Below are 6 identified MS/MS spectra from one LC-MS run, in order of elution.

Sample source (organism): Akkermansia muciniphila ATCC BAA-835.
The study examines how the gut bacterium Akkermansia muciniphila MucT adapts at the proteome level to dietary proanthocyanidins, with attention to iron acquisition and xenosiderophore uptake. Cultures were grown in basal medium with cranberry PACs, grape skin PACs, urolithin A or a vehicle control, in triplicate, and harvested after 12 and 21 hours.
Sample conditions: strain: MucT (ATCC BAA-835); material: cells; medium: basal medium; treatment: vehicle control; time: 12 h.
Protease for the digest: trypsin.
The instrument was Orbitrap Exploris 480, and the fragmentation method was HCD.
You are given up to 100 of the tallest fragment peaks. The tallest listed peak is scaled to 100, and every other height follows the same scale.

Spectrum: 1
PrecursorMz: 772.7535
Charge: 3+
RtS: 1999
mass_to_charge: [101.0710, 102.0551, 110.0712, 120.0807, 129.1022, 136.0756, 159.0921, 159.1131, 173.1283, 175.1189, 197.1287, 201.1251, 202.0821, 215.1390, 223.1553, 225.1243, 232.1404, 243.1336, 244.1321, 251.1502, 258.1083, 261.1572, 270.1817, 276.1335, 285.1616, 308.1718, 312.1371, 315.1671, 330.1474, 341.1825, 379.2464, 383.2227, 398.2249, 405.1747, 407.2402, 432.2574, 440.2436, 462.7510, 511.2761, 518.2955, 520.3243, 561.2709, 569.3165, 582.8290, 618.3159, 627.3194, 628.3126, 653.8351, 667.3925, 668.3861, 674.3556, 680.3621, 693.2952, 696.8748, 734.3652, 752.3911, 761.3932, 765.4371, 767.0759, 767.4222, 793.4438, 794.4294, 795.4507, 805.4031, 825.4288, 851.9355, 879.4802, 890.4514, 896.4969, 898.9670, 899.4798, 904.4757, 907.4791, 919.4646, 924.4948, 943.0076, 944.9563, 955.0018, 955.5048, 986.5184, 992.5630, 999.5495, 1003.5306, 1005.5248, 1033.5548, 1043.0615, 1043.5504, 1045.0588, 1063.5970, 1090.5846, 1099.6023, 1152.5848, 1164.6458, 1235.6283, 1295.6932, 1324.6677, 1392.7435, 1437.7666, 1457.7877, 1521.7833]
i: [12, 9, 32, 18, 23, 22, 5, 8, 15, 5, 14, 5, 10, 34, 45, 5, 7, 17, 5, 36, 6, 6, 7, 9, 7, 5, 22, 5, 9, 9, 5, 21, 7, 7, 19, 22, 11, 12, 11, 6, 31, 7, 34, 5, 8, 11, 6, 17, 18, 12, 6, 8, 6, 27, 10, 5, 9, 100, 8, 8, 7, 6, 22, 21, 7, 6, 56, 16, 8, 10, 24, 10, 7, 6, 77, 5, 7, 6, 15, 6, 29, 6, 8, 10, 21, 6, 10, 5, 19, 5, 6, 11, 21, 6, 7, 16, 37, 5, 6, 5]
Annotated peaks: {"175.1189": "y1", "232.1404": "y2", "432.2574": "y4", "569.3165": "y5", "285.1616": "y5^2", "668.3861": "y6", "765.4371": "y7", "383.2227": "y7^2", "879.4802": "y8", "440.2436": "y8^2", "992.5630": "y9", "1063.5970": "y10", "1164.6458": "y11", "582.8290": "y11^2", "1295.6932": "y12", "1392.7435": "y13", "696.8748": "y13^2", "1521.7833": "y14", "761.3932": "y14^2", "825.4288": "y15^2", "898.9670": "y16^2", "955.5048": "y17^2", "1033.5548": "y19^2", "251.1502": "b2", "308.1718": "b3", "407.2402": "b4", "520.3243": "b5", "667.3925": "b6", "795.4507": "b7", "398.2249": "b7^2", "924.4948": "b8", "462.7510": "b8^2", "511.2761": "b9^2", "1152.5848": "b10", "627.3194": "b11^2", "1324.6677": "b12", "1437.7666": "b13", "986.5184": "b18^2", "1043.0615": "b19^2", "752.3911": "y14-H2O^2", "890.4514": "y16-NH3^2", "1003.5306": "b9-H2O", "1235.6283": "b11-H2O", "618.3159": "b11-H2O^2", "653.8351": "b12-H2O^2", "223.1553": "a2", "379.2464": "a4", "896.4969": "a8", "767.0759": "prec-NH3^3", "173.1283": "int(SI-CO)", "197.1287": "int(PV)", "201.1251": "int(SI)", "258.1083": "int(QE)", "270.1817": "int(IGV)", "276.1335": "int(FQ)", "312.1371": "int(PMT-H2O)", "330.1474": "int(PMT)", "405.1747": "int(FQE)", "628.3126": "int(PMTALN)", "101.0710": "imm Q", "102.0551": "imm E", "110.0712": "imm H", "120.0807": "imm F"}
Proposed peptide: HIGVIFQEPMTALNPVHSIGR, 0.90
Species: Akkermansia muciniphila
Order not fixed by the main ion series: H1-I2

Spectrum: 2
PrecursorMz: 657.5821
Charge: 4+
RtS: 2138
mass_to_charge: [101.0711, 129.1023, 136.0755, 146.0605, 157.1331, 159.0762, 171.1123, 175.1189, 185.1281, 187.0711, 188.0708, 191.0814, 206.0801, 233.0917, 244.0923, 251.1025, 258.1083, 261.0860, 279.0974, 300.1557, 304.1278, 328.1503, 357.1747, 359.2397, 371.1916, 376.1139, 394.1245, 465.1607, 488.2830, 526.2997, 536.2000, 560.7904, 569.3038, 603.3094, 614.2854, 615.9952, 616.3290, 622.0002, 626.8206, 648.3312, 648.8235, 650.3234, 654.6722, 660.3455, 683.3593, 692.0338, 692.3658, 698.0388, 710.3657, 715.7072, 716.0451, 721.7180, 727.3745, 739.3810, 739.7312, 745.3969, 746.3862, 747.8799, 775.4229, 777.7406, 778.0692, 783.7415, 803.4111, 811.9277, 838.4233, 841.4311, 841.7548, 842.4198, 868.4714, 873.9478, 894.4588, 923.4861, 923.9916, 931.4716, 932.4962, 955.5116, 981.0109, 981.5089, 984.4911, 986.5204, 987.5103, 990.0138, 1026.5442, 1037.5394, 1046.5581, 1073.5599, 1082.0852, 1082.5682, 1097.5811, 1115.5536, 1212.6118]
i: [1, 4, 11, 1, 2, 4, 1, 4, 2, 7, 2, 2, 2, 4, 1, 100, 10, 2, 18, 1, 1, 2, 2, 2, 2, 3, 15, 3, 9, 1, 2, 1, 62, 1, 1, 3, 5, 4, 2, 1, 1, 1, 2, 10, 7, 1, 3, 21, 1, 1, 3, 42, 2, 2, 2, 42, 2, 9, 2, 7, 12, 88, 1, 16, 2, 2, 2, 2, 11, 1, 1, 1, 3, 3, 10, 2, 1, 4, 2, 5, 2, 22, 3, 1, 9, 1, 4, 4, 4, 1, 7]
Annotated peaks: {"175.1189": "y1", "359.2397": "y3", "488.2830": "y4", "603.3094": "y5", "569.3038": "y9^2", "626.8206": "y10^2", "683.3593": "y11^2", "747.8799": "y12^2", "811.9277": "y13^2", "868.4714": "y14^2", "932.4962": "y15^2", "622.0002": "y15^3", "990.0138": "y16^2", "660.3455": "y16^3", "1046.5581": "y17^2", "698.0388": "y17^3", "721.7180": "y18^3", "745.3969": "y19^3", "783.7415": "y20^3", "279.0974": "b2", "394.1245": "b3", "465.1607": "b4", "536.2000": "b5", "560.7904": "y9-NH3^2", "803.4111": "y13-NH3^2", "923.4861": "y15-H2O^2", "923.9916": "y15-NH3^2", "981.0109": "y16-H2O^2", "981.5089": "y16-NH3^2", "1073.5599": "y18-NH3^2", "261.0860": "b2-H2O", "376.1139": "b3-H2O", "251.1025": "a2", "157.1331": "int(AL-CO)", "159.0762": "int(DA-CO)", "185.1281": "int(AL)", "187.0711": "int(DA)", "244.0923": "int(DQ)", "258.1083": "int(DAA)", "300.1557": "int(ALD)", "357.1747": "int(LDQ)", "371.1916": "int(DAAL)", "101.0711": "imm Q", "136.0755": "imm Y"}
Proposed peptide: DYDAALDQLKELDSRYKDEIAR, 0.99
Species: Akkermansia muciniphila
Order not fixed by the main ion series: D1-Y2, S14-K17, I20-A21
Probable co-eluting peptide: TPEPNPFLGWR (2+, m/z 657.34): b3 328.1503, y6 775.4229, y8 986.5204, y10 1212.6118

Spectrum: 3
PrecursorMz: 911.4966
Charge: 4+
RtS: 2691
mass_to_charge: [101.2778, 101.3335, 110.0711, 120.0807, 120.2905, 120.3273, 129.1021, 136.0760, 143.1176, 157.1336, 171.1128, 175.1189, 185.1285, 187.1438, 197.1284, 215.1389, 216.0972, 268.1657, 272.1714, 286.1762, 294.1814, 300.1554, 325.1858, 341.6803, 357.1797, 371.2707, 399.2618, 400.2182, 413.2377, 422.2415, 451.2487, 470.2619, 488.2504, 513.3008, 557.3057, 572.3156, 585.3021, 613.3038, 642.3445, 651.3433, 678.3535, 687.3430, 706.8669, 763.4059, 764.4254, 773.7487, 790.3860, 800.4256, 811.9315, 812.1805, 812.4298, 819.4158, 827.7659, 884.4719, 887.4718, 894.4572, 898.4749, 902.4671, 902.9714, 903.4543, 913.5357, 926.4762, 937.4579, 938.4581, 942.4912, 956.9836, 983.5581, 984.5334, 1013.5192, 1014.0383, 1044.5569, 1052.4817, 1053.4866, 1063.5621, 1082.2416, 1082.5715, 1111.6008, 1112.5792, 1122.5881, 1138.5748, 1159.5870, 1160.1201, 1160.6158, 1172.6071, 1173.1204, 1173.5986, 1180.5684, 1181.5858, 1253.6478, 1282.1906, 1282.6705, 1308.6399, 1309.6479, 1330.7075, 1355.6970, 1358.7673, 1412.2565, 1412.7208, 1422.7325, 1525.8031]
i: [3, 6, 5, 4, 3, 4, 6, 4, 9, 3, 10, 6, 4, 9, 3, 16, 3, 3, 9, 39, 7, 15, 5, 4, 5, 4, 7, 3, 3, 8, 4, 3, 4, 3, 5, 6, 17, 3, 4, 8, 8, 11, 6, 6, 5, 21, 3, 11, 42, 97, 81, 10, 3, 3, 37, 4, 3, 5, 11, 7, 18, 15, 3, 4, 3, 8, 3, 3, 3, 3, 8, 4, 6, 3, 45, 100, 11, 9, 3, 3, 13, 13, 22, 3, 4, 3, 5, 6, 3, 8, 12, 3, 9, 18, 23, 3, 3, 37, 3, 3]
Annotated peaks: {"175.1189": "y1", "651.3433": "y5", "764.4254": "y6", "451.2487": "y7^2", "956.9836": "y17^2", "1013.5192": "y18^2", "1111.6008": "y20^2", "1160.1201": "y21^2", "773.7487": "y21^3", "1282.1906": "y23^2", "1330.7075": "y24^2", "887.4718": "y24^3", "1412.2565": "y25^2", "1525.8031": "y27^2", "1082.2416": "y29^3", "215.1389": "b2", "286.1762": "b3", "399.2618": "b4", "983.5581": "b9", "884.4719": "y7-NH3", "984.5334": "y8-H2O", "197.1284": "b2-H2O", "268.1657": "b3-H2O", "187.1438": "a2", "294.1814": "int(PPV)", "325.1858": "int(PVQ)", "422.2415": "int(PPVQ)", "488.2504": "int(PVQY)", "585.3021": "int(PPVQY)", "110.0711": "imm H", "120.0807": "imm F", "136.0760": "imm Y", "1082.5715": "y29^3+i", "1160.6158": "y21^2+i"}
Proposed peptide: TIALPPVQYPPFPPVLPTRPAEGAMTHIYELAR, 0.90
Species: Akkermansia muciniphila
Order not fixed by the main ion series: T1-I2, V7-Q8, P11-F12, P14-V15, P17-T26, Y29-A32

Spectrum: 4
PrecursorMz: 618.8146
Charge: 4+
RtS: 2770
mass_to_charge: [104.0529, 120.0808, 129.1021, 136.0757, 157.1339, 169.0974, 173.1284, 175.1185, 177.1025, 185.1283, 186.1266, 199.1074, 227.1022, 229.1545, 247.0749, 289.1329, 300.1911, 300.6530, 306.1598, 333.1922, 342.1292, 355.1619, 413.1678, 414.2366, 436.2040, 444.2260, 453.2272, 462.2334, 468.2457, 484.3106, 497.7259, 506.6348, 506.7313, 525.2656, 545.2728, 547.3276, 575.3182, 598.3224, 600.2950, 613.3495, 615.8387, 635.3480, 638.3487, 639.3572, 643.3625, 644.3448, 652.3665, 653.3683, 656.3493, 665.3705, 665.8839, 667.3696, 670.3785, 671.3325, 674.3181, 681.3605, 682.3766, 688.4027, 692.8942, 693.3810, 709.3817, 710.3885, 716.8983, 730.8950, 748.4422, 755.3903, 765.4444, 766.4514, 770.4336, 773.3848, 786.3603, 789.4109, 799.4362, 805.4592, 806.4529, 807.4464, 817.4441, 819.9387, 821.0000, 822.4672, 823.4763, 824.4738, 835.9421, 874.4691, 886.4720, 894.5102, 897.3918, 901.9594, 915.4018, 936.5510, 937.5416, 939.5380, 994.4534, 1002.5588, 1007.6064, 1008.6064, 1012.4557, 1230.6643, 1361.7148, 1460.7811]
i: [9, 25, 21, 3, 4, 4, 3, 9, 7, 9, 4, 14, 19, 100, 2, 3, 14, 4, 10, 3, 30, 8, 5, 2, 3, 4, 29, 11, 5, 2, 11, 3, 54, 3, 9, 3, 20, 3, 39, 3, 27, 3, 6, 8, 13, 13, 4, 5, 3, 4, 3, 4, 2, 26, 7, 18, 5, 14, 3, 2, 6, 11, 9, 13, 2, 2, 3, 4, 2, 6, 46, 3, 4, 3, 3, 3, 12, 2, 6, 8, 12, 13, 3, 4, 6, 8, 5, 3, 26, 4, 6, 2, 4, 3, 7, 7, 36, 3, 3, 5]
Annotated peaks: {"175.1185": "y1", "306.1598": "y2", "453.2272": "y3", "600.2950": "y4", "300.6530": "y4^2", "671.3325": "y5", "786.3603": "y6", "915.4018": "y7", "1012.4557": "y8", "506.7313": "y8^2", "333.1922": "b3", "462.2334": "b4", "575.3182": "b5", "688.4027": "b6", "817.4441": "b7", "874.4691": "b8", "1002.5588": "b9", "1230.6643": "b11", "615.8387": "b11^2", "1361.7148": "b12", "681.3605": "b12^2", "1460.7811": "b13", "730.8950": "b13^2", "289.1329": "y2-NH3", "436.2040": "y3-NH3", "897.3918": "y7-H2O", "994.4534": "y8-H2O", "497.7259": "y8-H2O^2", "444.2260": "b4-H2O", "799.4362": "b7-H2O", "177.1025": "a2", "547.3276": "a5", "199.1074": "int(PE-CO)", "227.1022": "int(PE)", "247.0749": "int(DM)", "342.1292": "int(PED)", "413.1678": "int(PEDA)", "414.2366": "int(GKLD)", "484.3106": "int(KEIL)", "104.0529": "imm M", "120.0808": "imm F"}
Proposed peptide: GFKEILEGKLDMVPEDAFFMR, 0.99
Species: Akkermansia muciniphila
Order not fixed by the main ion series: G1-K3, L10-D11

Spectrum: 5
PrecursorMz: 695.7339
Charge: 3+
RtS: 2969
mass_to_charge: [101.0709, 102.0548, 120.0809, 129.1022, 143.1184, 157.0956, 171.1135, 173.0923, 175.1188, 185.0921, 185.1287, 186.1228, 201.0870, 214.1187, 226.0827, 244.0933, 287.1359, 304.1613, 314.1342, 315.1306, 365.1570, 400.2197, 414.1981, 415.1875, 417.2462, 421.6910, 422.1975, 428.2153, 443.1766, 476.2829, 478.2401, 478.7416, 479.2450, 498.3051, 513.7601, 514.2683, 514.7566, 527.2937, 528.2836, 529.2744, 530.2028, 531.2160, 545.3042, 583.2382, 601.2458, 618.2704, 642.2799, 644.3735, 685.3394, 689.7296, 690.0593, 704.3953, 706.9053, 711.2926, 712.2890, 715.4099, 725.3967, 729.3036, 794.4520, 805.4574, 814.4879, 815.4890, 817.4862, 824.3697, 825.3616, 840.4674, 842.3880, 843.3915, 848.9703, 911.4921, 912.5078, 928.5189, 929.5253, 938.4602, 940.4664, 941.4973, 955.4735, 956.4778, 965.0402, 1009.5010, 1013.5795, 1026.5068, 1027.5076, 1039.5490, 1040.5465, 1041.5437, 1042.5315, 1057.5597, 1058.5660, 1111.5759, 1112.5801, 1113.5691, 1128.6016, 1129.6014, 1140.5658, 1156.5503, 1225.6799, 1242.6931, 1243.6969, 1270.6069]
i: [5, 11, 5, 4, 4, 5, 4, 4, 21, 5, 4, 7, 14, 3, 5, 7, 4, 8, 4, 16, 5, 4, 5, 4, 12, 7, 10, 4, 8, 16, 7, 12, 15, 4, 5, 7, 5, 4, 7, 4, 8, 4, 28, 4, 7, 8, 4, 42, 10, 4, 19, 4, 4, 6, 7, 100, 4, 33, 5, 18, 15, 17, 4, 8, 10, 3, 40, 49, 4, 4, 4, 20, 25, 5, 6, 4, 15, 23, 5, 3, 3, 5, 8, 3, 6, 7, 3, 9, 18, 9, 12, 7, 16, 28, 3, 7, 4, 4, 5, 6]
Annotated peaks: {"175.1188": "y1", "476.2829": "y4", "704.3953": "y6", "817.4862": "y7", "794.4520": "y14^2", "965.0402": "y17^2", "498.3051": "b4", "479.2450": "b8^2", "805.4574": "b14^2", "848.9703": "b15^2", "186.1228": "y3-H2O^2", "940.4664": "b8-NH3", "1039.5490": "b9-NH3", "840.4674": "b15-NH3^2", "689.7296": "prec-H2O^3", "690.0593": "prec-NH3^3", "102.0548": "imm E"}
Proposed peptide: RLVEMGRDVVILLDSLTR, 0.90
Species: Akkermansia muciniphila
Order not fixed by the main ion series: L2-E4, M5-D8, V9-I11, L13-D14, L16-T17
Probable co-eluting peptide: SPETDAQLIAENVAVQLER (3+, m/z 695.03): b2 185.0921, y2 304.1613, b3 314.1342, y3 417.2462, y4 545.3042, b6 601.2458, y5 644.3735, y6 715.4099, b7 729.3036, b8 842.3880, y8 928.5189, b9 955.4735, b10 1026.5068, y9 1057.5597, y10 1128.6016

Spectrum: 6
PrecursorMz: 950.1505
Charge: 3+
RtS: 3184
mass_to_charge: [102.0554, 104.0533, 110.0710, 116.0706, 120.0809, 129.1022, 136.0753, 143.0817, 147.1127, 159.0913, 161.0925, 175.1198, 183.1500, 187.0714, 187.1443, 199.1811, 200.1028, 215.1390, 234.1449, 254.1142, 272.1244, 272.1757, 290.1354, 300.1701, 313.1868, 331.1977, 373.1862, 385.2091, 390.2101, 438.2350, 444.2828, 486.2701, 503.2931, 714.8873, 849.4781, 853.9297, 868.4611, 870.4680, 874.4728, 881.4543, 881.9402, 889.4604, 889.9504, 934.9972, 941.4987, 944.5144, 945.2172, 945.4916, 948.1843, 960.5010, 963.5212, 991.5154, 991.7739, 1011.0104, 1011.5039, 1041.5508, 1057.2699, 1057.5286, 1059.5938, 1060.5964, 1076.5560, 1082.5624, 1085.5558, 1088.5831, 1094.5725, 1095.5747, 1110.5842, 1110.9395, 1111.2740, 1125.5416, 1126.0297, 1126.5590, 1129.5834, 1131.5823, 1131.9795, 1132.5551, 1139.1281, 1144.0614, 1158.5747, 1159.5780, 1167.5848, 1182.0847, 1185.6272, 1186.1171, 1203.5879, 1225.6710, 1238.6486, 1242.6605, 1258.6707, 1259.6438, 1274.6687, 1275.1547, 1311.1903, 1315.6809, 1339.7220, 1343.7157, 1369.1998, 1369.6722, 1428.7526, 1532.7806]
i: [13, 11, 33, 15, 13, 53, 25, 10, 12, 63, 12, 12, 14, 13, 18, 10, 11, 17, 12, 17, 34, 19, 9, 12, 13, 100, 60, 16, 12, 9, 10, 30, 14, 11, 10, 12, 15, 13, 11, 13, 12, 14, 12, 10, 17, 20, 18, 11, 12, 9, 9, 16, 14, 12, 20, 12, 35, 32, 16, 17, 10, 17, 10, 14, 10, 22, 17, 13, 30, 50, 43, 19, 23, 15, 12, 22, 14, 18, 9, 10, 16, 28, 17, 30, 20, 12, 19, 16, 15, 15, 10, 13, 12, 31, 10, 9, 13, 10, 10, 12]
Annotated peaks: {"175.1198": "y1", "390.2101": "y4", "503.2931": "y5", "868.4611": "y8", "1095.5747": "y11", "1258.6707": "y12", "1315.6809": "y13", "1428.7526": "y14", "714.8873": "y14^2", "853.9297": "y16^2", "889.4604": "y17^2", "1011.0104": "y19^2", "1125.5416": "y22^2", "1182.0847": "y23^2", "373.1862": "b3", "486.2701": "b4", "963.5212": "y9-H2O", "110.0710": "imm H", "136.0753": "imm Y", "159.0913": "imm W", "1011.5039": "y19^2+i"}
Proposed peptide: SVWILGGDGWAYDIGYGGLDHILASGR, 0.90
Species: Akkermansia muciniphila
Order not fixed by the main ion series: S1-W3, G6-D8, G9-W10, Y12-D13, G17-L19, D20-I22, A24-G26